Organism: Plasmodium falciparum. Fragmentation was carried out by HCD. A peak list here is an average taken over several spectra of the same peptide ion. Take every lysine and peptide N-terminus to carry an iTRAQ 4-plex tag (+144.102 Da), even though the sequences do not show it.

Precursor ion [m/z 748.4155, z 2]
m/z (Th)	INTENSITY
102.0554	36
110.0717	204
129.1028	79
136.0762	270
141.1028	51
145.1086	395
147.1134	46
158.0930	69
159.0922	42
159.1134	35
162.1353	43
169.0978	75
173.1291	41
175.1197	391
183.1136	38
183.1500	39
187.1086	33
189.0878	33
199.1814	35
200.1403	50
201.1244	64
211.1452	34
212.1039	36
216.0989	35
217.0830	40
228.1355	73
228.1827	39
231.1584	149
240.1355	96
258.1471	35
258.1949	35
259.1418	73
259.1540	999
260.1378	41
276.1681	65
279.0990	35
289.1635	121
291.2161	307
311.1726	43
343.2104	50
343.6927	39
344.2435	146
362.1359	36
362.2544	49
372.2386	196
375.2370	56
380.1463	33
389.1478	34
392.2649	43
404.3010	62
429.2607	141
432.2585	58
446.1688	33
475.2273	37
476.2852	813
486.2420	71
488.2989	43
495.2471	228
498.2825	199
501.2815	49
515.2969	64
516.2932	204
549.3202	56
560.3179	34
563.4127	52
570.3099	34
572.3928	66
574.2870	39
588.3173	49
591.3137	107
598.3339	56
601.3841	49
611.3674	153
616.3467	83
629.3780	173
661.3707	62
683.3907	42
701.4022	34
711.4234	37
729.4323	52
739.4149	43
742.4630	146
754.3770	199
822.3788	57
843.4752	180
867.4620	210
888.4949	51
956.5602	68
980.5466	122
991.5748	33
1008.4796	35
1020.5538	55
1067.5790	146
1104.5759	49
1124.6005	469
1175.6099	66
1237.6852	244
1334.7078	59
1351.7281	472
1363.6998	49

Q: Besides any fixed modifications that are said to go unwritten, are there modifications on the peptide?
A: No.

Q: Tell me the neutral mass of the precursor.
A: It is 1494.816 Da, since (m/z − 1.00728) × 2 gives that value.

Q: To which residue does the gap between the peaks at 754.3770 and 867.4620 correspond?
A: Delta = 113.0850; match: leucine or isoleucine (L/I) (residue mass 113.0841).

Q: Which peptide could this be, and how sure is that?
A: NIGSLLYDTVTR
Certainty: very strong, 99%

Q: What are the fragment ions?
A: y1 175.1197, y2 276.1681, y3 375.2370, y4 476.2852, y5 591.3137, y6 754.3770, y7 867.4620, y8 980.5466, y9 1067.5790, y10 1124.6005, y11 1237.6852, b1 259.1540, b2 372.2386, b3 429.2607, b4 516.2932, b5 629.3780, b6 742.4630, b8 1020.5538, y1-NH3 158.0930, y2-NH3 259.1418, y5-NH3 574.2870, b4-H2O 498.2825, b5-H2O 611.3674, b7-NH3 888.4949, b9-NH3 1104.5759, a1 231.1584, a2 344.2435, a4 488.2989, a5 601.3841, precursor-H2O^2+ 739.4149, SL-CO internal 173.1291, SL-H2O internal 183.1136, DT-CO internal 189.0878, SL internal 201.1244, DT internal 217.0830, IGS-H2O internal 240.1355, IGS internal 258.1471, YD internal 279.0990, YDT-H2O internal 362.1359, YDT internal 380.1463, immonium Y 136.0762, intact tag 145.1086